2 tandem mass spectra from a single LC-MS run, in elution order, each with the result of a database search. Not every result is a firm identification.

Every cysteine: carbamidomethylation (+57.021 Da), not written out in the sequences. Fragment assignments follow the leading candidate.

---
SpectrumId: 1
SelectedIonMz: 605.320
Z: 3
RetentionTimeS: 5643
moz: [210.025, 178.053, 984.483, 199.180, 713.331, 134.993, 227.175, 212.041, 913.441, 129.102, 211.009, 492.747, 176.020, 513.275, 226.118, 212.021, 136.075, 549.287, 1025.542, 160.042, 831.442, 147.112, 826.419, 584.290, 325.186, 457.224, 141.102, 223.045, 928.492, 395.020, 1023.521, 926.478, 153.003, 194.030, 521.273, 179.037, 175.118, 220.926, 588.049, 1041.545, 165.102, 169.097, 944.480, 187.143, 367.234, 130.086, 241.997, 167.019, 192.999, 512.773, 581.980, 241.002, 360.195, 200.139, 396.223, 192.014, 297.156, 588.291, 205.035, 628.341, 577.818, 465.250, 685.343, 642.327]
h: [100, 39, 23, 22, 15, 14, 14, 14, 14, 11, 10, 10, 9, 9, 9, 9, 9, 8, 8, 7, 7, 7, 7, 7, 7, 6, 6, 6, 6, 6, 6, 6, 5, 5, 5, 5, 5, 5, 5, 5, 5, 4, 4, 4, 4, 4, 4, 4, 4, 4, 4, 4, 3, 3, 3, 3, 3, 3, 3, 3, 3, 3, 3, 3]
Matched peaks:
| m/z | ion |
|---|---|
| 129.102 | y1-H2O+ |
| 130.086 | y1-NH3+ |
| 136.075 | immonium Y |
| 141.102 | a2+ |
| 147.112 | y1+ |
| 169.097 | b2+ |
| 200.139 | y2-H2O+ |
| 297.156 | b3+ |
| 396.223 | b4+ |
| 521.273 | y9++ |
| 577.818 | y10++ |
| 588.291 | y5-H2O+ |
| 628.341 | y11++ |
| 642.327 | b6-H2O+ |
| 831.442 | y7+ |
| 926.478 | y8-H2O+ |
| 944.480 | y8+ |
| 1023.521 | y9-H2O+ |
| 1041.545 | y9+ |
Match: APQVYTIPP[Oxidation]PKEQMAK, doubtful, 20%; alternatively APQVYTIP[Oxidation]PPKEQMAK, doubtful, 10%; alternatively APQVYTIPPPKEQM[Oxidation]AK, doubtful, 5%; alternatively something unlisted, leaning, 65%
Localization is not certain.

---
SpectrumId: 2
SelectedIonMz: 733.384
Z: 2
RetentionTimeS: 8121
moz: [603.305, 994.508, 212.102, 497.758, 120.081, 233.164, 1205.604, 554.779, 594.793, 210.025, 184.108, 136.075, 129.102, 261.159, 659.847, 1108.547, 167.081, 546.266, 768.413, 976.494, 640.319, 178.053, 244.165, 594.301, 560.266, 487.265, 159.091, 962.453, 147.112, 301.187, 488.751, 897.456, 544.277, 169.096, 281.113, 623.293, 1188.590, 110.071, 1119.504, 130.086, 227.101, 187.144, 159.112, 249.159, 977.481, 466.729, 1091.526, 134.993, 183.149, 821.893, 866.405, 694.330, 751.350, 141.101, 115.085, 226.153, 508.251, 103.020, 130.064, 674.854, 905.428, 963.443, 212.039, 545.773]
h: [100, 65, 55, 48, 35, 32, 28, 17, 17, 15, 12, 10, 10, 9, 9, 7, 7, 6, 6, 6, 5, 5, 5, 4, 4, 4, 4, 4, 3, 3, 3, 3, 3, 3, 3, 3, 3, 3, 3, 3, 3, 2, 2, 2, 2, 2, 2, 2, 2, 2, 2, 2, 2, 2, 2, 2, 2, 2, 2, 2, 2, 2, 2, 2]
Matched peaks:
| m/z | ion |
|---|---|
| 110.071 | immonium H |
| 120.081 | immonium F |
| 129.102 | y1-H2O+ |
| 130.086 | y1-NH3+ |
| 147.112 | y1+ |
| 159.091 | immonium W |
| 184.108 | internal PN-CO |
| 212.102 | internal PN |
| 226.153 | y2-H2O+ |
| 227.101 | internal PE |
| 233.164 | a2+ |
| 244.165 | y2+ |
| 261.159 | b2+ |
| 301.187 | y3+ |
| 487.265 | y4+ |
| 488.751 | y8-H2O++ |
| 497.758 | y8++ |
| 508.251 | internal PEKH[Oxidation] |
| 545.773 | y9-H2O++ |
| 546.266 | y9-NH3++ |
| 554.779 | y9++ |
| 594.301 | y10-H2O++ |
| 594.793 | y10-NH3++ |
| 603.305 | y10++ |
| 623.293 | y5-NH3+ |
| 640.319 | y5+ |
| 659.847 | y11++ |
| 694.330 | internal PEKH[Oxidation]W |
| 751.350 | internal PEKH[Oxidation]WG |
| 768.413 | y6+ |
| 897.456 | y7+ |
| 976.494 | y8-H2O+ |
| 977.481 | y8-NH3+ |
| 994.508 | y8+ |
| 1091.526 | y9-NH3+ |
| 1108.547 | y9+ |
| 1205.604 | y10+ |
Match: FLPNPEKH[Oxidation]WGPK, leaning, 70%; alternatively something unlisted, doubtful, 30%

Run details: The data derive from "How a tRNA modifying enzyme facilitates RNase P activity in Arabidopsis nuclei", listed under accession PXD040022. Sample organism: Nicotiana benthamiana. Transient expression in N. benthamiana leaves; anti-HA and/or anti-FLAG immunoprecipitation; eluted proteins trypsin digested; nanoLC-ESI-MS/MS on Q Exactive Plus. Recorded for this sample: material: leaves; extract: immunoprecipitation. enzyme=trypsin.